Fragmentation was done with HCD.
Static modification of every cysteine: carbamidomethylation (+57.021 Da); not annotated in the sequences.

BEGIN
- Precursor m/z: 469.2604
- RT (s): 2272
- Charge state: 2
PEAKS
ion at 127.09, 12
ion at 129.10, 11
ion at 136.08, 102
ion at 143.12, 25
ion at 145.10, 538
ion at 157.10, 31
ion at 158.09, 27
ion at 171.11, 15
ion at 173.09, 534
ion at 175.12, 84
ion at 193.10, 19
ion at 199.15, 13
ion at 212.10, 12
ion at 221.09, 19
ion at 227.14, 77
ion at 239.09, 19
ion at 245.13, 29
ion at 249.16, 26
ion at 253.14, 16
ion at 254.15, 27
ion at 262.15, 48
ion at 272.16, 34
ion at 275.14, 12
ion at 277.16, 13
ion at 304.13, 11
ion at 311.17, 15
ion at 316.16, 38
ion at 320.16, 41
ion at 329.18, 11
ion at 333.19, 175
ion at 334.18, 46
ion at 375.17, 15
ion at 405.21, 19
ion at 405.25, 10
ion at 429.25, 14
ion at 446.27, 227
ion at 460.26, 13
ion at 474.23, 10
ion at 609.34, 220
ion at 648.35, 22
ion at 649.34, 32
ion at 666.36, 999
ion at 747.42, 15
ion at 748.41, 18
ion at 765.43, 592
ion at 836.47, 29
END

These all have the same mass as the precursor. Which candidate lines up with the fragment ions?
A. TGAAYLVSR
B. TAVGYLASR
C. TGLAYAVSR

Candidate B, TAVGYLASR.

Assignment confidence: high, 99%
Peak annotations: 129.10 internal VG-CO; 136.08 immonium Y; 143.12 internal AV-CO; 145.10 a2; 157.10 internal VG; 158.09 y1-NH3; 171.11 internal AV; 173.09 b2; 175.12 y1; 193.10 internal GY-CO; 221.09 internal GY; 245.13 y2-NH3; 249.16 internal YL-CO; 254.15 b3-H2O; 262.15 y2; 272.16 b3; 277.16 internal YL; 311.17 b4-H2O; 316.16 y3-NH3; 320.16 internal VGY; 329.18 b4; 333.19 y3; 334.18 internal GYL; 446.27 y4; 460.26 prec-H2O++; 474.23 b5-H2O; 609.34 y5; 648.35 y6-H2O; 649.34 y6-NH3; 666.36 y6; 747.42 y7-H2O; 748.41 y7-NH3; 765.43 y7; 836.47 y8